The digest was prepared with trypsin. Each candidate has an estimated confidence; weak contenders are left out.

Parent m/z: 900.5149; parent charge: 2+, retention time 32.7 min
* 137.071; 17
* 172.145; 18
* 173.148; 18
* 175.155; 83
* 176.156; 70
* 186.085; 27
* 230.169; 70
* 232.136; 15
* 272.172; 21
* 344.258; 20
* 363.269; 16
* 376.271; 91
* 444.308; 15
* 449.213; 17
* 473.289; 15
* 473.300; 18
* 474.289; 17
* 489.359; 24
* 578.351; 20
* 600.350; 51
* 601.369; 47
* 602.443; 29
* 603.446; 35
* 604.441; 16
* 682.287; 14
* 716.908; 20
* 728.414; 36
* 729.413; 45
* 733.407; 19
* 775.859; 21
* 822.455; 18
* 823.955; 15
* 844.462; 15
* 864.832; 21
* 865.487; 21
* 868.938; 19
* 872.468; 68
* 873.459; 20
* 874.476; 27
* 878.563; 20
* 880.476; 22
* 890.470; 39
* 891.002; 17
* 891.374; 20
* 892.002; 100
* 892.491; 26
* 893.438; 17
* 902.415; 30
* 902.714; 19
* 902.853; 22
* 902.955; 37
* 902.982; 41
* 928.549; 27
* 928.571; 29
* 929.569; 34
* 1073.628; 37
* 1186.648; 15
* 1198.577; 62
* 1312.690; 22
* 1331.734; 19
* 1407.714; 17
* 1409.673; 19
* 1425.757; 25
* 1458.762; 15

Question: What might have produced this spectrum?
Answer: (+229.16)-IEQQGSPNDIIK(+229.16)
Reliability: 0.99

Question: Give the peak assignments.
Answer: 230.169 tag ion | 376.271 y1 | 444.308 a2 | 489.359 y2 | 600.350 b3 | 602.443 y3 | 728.414 b4 | 872.468 b6 | 892.002 prec-NH3^2 | 928.571 y6 | 1198.577 b9 | 1407.714 b11-NH3

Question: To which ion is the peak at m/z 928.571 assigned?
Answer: The identity of the m/z 928.571 peak is y6: the last 6 residues (PNDIIK), charge 1+.

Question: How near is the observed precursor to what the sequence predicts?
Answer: We calculate m/z 900.5170, so the error is -2.3 ppm.

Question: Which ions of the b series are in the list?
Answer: b3, b4, b6 and b9.

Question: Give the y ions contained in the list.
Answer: y1, y2, y3 and y6.